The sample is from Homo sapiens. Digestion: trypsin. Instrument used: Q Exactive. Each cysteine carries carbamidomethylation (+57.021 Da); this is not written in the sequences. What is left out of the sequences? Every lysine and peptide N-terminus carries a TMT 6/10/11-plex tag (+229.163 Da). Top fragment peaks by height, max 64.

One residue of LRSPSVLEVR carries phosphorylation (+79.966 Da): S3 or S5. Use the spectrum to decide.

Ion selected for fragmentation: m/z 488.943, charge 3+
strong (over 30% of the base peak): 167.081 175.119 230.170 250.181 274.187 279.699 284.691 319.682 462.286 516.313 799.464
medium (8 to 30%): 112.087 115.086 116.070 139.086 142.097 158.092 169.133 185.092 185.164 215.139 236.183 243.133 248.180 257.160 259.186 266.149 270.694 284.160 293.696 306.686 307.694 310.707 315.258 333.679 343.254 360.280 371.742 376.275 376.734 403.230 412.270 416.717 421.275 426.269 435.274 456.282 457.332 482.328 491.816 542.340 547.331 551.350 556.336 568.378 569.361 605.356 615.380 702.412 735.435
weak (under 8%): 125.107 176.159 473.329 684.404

Assigned site S3: LRS(ph)PSVLEVR. Compatible with b3(2+) at 333.679, y6 at 702.412 and y7 at 799.464: S3. Not compatible: S5.

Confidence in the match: 99%
Labelled peaks:
175.119  y1
274.187  y2
403.230  y3
516.313  y4
615.380  y5
702.412  y6
799.464  y7
343.254  b1
250.181  b2(2+)
333.679  b3(2+)
158.092  y1-17
257.160  y2-17
684.404  y6-18
482.328  b2-17
568.378  b3-98
284.691  b3-98(2+)
376.734  b5-98(2+)
416.717  b5-18(2+)
426.269  b6-98(2+)
547.331  b8-98(2+)
315.258  a1
456.282  prec-98(3+)
167.081  internal PS-18
185.092  internal PS
215.139  internal LE-28
243.133  internal LE
266.149  internal PSV-18
284.160  internal PSV
112.087  imm(R-17)
230.170  tag ion